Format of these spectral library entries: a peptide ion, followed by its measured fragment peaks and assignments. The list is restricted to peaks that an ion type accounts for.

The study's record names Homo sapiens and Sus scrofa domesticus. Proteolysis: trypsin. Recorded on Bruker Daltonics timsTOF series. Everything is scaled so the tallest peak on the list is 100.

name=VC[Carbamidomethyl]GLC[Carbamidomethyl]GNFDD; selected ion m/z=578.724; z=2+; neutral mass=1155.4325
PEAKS
231.059 = 12 y2-H2O
249.071 = 57 y2
317.126 = 13 b3
378.130 = 39 y3-H2O
396.139 = 13 y3
402.218 = 81 a4
430.214 = 19 b4
434.166 = 12 internal GNFD
491.173 = 12 internal C[Carbamidomethyl]GLC[Carbamidomethyl]
550.177 = 18 y5-NH3
562.252 = 25 a5
567.207 = 15 y5
590.247 = 100 b5
647.266 = 34 b6
727.238 = 41 y6
733.309 = 30 a7
743.293 = 13 b7-H2O
744.282 = 67 b7-NH3
761.306 = 93 b7
880.377 = 21 a8
891.351 = 17 b8-NH3
897.341 = 12 y8
908.374 = 38 b8
1023.410 = 12 b9
1024.408 = 13 b9 iso1
Estimated confidence: confident

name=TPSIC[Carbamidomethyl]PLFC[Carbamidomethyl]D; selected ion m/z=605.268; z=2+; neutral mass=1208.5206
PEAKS
199.108 = 7 b2
294.075 = 40 y2
399.226 = 6 b4
423.130 = 6 y3-H2O
441.147 = 21 y3
458.208 = 2 internal PSIC[Carbamidomethyl]
541.248 = 7 b5-H2O
559.261 = 44 b5
651.284 = 28 y5
656.301 = 7 b6
751.376 = 15 b7-H2O
769.394 = 100 b7
888.467 = 17 a8
898.451 = 27 b8-H2O
916.459 = 68 b8
Estimated confidence: confident

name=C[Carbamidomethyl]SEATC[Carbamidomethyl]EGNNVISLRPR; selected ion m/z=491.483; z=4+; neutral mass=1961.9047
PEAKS
359.101 = 17 b3-H2O
377.111 = 19 b3
420.772 = 5 y7(2+)
430.139 = 9 b4-H2O
448.153 = 28 b4
477.795 = 16 y8(2+)
521.206 = 5 a5
531.189 = 22 b5-H2O
534.817 = 21 y9(2+)
549.201 = 27 b5
554.820 = 13 y10-NH3(2+)
563.333 = 100 y10(2+)
611.364 = 24 y5-NH3
618.846 = 8 y11-H2O(2+)
619.341 = 32 y11-NH3(2+)
627.855 = 79 y11(2+)
628.387 = 21 y5
707.862 = 12 y12(2+)
724.452 = 30 y6-NH3
741.473 = 12 y6
Estimated confidence: confident

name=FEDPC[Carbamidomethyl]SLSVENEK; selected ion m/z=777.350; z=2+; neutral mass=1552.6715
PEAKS
249.121 = 18 a2
373.171 = 6 y3-NH3
374.136 = 3 b3-H2O
390.201 = 15 y3
392.143 = 36 b3
489.201 = 8 b4
519.243 = 20 y4
581.775 = 78 y10(2+)
582.281 = 100 y10(2+) iso1
618.307 = 16 y5
639.291 = 42 y11(2+)
649.229 = 7 b5
703.810 = 4 y12(2+)
705.343 = 61 y6
818.415 = 6 y7
849.353 = 16 b7
905.461 = 26 y8
1017.434 = 5 b9-H2O
1035.442 = 9 b9
1048.456 = 3 y9-NH3
1162.547 = 18 y10
1164.475 = 4 b10
1277.562 = 7 y11
Estimated confidence: confident

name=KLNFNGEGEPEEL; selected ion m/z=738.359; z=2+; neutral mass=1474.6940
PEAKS
243.132 = 18 y2-H2O
487.242 = 100 y4
503.305 = 28 b4
600.326 = 9 b5-NH3
608.293 = 18 b11(2+)
672.806 = 12 b12(2+)
729.836 = 6 precursor-NH3(2+)
803.397 = 8 b7
860.420 = 6 b8
955.412 = 9 y9-H2O
971.455 = 6 b9-H2O
972.433 = 6 b9-NH3
973.416 = 8 y9
989.471 = 92 b9
1198.532 = 8 b11-NH3
1215.568 = 11 b11
Estimated confidence: confident

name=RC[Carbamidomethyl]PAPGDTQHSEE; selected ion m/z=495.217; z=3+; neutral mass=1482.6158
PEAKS
289.144 = 13 a2
317.138 = 51 b2
414.195 = 6 b3
482.197 = 4 internal DTQH
485.230 = 100 b4
499.214 = 4 internal PGDTQ
500.210 = 36 y9(2+)
501.202 = 4 y4
560.756 = 7 b10(2+)
604.262 = 7 b11(2+)
611.247 = 10 y5-H2O
639.298 = 5 b6
668.794 = 6 b12(2+)
730.298 = 22 y6
754.327 = 13 b7
827.324 = 4 y7-H2O
845.330 = 15 y7
884.335 = 17 y8-H2O
902.347 = 26 y8
981.390 = 19 y9-H2O
999.404 = 40 y9
Estimated confidence: confident